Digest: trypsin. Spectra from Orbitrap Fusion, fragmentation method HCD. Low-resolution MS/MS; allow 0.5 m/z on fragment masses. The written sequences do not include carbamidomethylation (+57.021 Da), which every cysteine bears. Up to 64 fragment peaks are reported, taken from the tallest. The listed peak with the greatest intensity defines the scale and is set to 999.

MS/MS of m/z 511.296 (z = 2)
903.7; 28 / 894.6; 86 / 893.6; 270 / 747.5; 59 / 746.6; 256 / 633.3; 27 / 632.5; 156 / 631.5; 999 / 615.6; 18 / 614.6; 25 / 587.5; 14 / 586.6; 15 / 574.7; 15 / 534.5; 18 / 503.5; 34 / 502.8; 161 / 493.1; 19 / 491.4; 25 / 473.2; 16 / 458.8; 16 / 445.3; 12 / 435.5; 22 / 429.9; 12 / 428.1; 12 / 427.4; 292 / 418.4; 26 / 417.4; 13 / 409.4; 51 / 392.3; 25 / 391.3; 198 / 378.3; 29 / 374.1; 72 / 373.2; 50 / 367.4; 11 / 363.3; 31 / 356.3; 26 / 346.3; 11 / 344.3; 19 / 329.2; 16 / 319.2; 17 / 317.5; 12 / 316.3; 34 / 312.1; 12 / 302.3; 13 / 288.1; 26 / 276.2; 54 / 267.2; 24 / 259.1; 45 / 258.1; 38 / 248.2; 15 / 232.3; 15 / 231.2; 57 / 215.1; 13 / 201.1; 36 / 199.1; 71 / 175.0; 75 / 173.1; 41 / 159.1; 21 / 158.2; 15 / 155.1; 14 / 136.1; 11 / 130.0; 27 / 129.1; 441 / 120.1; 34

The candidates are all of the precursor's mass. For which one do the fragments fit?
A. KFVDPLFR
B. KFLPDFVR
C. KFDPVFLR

The answer is KFDPVFLR, option C. Matched b and y ions stand at 7 for A, 7 for B and 14 for C.

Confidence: firm, 99%
Labelled peaks:
631.5: y5
893.6: y7
746.6: y6
391.3: b3
632.5: y5 isotope
894.6: y7 isotope
747.5: y6 isotope
276.2: b2
373.2: b3-H2O
259.1: b2-NH3
316.3: y5++
120.1: imm. F
363.3: a3
418.4: y3-NH3
392.3: b3 isotope
435.5: y3